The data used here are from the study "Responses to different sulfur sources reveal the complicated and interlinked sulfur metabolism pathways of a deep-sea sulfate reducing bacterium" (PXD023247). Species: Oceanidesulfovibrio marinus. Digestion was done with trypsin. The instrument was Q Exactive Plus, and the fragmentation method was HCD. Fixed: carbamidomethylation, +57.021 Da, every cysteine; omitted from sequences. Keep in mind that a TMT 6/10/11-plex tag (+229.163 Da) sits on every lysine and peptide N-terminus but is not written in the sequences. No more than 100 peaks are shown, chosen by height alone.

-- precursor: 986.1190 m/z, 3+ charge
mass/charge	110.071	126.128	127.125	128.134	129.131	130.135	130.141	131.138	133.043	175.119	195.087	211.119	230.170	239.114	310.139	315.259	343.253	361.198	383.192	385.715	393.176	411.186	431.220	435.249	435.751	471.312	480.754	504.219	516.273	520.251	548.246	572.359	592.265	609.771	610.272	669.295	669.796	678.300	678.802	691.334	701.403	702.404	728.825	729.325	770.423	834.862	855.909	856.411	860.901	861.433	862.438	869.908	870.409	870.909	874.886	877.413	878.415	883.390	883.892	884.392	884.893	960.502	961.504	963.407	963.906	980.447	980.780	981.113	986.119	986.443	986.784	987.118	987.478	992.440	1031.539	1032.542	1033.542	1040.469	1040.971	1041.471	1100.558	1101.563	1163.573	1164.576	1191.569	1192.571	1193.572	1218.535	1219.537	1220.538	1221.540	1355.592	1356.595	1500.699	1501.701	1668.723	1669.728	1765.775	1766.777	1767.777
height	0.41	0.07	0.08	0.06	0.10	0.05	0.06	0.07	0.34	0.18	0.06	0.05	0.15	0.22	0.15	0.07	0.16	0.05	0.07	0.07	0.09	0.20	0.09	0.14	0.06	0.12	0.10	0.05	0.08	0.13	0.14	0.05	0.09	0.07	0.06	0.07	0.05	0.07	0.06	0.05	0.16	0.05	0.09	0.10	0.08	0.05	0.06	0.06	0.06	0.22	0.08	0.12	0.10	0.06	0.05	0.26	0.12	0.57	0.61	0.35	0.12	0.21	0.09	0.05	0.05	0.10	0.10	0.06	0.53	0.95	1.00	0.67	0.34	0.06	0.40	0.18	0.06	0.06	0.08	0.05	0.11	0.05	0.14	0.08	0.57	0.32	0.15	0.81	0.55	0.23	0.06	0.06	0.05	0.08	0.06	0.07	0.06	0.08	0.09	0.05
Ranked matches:
  IQTECVACPPDTHPEDWVCAWR - 99%
Modifications: only the fixed ones | Molecular formula: C125[13C]4H191N34[15N]O39S3 | Bonds covered: 18 of 21 | Neutral mass: 2955.335 Da
Interpreted peaks: [(1218.535, "y9"), (883.892, "y14++ M+1"), (1191.569, "b8"), (883.390, "y14++"), (1219.537, "y9 M+1"), (986.119, "precursor+++"), (110.071, "H immonium"), (1031.539, "b7"), (884.392, "y14++ M+2"), (133.043, "C(cam) immonium"), (1192.571, "b8 M+1"), (877.413, "y6"), (1220.538, "y9 M+2"), (861.433, "b5"), (239.114, "internal TH"), (960.502, "b6"), (411.186, "internal PPDT"), (1032.542, "b7 M+1"), (175.119, "y1"), (701.403, "b4"), (343.253, "b1"), (310.139, "internal PPD"), (1193.572, "b8 M+2"), (230.170, "tag ion"), (1163.573, "a8"), (548.246, "internal PPDTH"), (869.908, "b13++"), (471.312, "b2"), (884.893, "y14++ M+3"), (878.415, "y6 M+1"), (980.780, "precursor-NH3+++ M+1"), (980.447, "precursor-NH3+++"), (129.131, "reporter"), (729.325, "y11++ M+1"), (870.409, "b13++ M+1"), (592.265, "y4"), (728.825, "y11++"), (1766.777, "y14 M+1"), (961.504, "b6 M+1"), (1765.775, "y14"), (1500.699, "b11"), (862.438, "b5 M+1"), (1164.576, "a8 M+1"), (127.125, "reporter"), (1040.971, "b16++ M+1"), (131.138, "reporter"), (609.771, "y9++"), (126.128, "reporter"), (315.259, "a1"), (1668.723, "y13"), (678.300, "y10++"), (669.295, "y10-H2O++"), (992.440, "y7"), (1033.542, "b7 M+2"), (860.901, "b13-H2O++"), (1669.728, "y13 M+1"), (870.909, "b13++ M+2"), (981.113, "precursor-NH3+++ M+2"), (130.141, "reporter"), (678.802, "y10++ M+1"), (1040.469, "b16++"), (1501.701, "b11 M+1"), (610.272, "y9++ M+1"), (128.134, "reporter"), (1355.592, "y10"), (1221.540, "y9 M+3"), (130.135, "reporter"), (1041.471, "b16++ M+2"), (1767.777, "y14 M+2"), (211.119, "internal TH-CO"), (572.359, "b3"), (963.906, "y15++ M+1"), (702.404, "b4 M+1"), (834.862, "y13++"), (963.407, "y15++"), (669.796, "y10-H2O++ M+1"), (691.334, "y5"), (361.198, "y2"), (1356.595, "y10 M+1")]